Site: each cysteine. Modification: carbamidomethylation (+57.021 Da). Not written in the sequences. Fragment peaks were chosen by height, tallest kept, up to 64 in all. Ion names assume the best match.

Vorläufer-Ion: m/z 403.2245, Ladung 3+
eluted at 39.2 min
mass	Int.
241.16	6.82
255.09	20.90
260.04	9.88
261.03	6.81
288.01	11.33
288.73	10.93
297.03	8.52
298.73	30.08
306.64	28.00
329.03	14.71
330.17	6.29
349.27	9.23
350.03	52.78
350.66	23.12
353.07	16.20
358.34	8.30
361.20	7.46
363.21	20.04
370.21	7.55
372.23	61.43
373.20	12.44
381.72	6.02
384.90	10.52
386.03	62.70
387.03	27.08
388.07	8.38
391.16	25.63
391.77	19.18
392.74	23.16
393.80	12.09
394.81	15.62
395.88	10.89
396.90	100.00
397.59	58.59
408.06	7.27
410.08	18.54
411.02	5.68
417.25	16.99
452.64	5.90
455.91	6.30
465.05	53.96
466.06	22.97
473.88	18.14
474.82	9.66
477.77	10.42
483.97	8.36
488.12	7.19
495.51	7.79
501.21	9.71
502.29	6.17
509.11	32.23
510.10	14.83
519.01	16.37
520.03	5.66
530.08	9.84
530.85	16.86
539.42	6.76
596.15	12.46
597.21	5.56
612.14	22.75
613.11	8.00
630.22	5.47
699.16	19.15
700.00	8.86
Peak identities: 408.06 = y4 | 465.05 = y5 +G | 612.14 = y6 +F | 306.64 = y6²⁺ | 699.16 = y7 +S | 350.03 = y7²⁺ | 477.77 = y10²⁺ +VGV | 353.07 = b3 +RPV | 410.08 = b4 +G | 509.11 = b5 +V | 255.09 = b5²⁺ | 596.15 = b6 +S | 298.73 = b6²⁺ | 372.23 = b7²⁺ +F | 411.02 = b4 isotope | 466.06 = y5 isotope | 510.10 = b5 isotope | 597.21 = b6 isotope | 613.11 = y6 isotope | 700.00 = y7 isotope
Possible identities:
1. RPVGVSFGFGGK (prob. 99%)
Formula: C56H86N16O14 | Calculated monoisotopic mass: 1206.6509 Da | Mass error: +0.6 ppm | Share of listed intensity explained: 39% | Backbone bonds with an ion: 7 of 11 | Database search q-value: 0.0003 | Residues whose order the peaks leave open: R1-P2, F9-K12

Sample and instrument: Proteins were subjected to digestion with trypsin. For these spectra the fragmentation method was CID. Fragment masses are of low resolution, good to about 0.5 m/z.